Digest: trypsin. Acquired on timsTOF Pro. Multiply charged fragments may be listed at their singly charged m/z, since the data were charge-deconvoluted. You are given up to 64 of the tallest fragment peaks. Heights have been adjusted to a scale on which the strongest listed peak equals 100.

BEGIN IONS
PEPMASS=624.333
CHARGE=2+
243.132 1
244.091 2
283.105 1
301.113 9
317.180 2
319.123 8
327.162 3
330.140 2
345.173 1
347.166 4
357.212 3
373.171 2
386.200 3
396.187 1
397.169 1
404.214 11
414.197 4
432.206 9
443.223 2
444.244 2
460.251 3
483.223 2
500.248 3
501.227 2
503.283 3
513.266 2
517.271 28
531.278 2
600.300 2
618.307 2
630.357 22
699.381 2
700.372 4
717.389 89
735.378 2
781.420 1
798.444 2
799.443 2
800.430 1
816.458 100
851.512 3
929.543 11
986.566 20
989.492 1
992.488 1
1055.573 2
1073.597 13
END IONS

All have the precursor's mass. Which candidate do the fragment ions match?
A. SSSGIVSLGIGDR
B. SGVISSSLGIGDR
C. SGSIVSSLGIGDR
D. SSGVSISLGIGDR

The answer is A. How many b and y ions does each candidate match? 13 for A, 9 for B, 9 for C and 8 for D.

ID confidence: 0.99
Assignments: 244.091 b3-H2O, 301.113 b4-H2O, 319.123 b4, 330.140 y3-NH3, 347.166 y3, 357.212 int. SGIV, 404.214 a5, 414.197 b5-H2O, 432.206 b5, 443.223 y4-NH3, 460.251 y4, 500.248 y5-NH3, 503.283 a6, 513.266 b6-H2O, 517.271 y5, 531.278 b6, 600.300 b7-H2O, 618.307 b7, 630.357 y6, 699.381 y7-H2O, 700.372 y7-NH3, 717.389 y7, 798.444 y8-H2O, 799.443 y8-NH3, 816.458 y8, 929.543 y9, 986.566 y10, 1055.573 y11-H2O, 1073.597 y11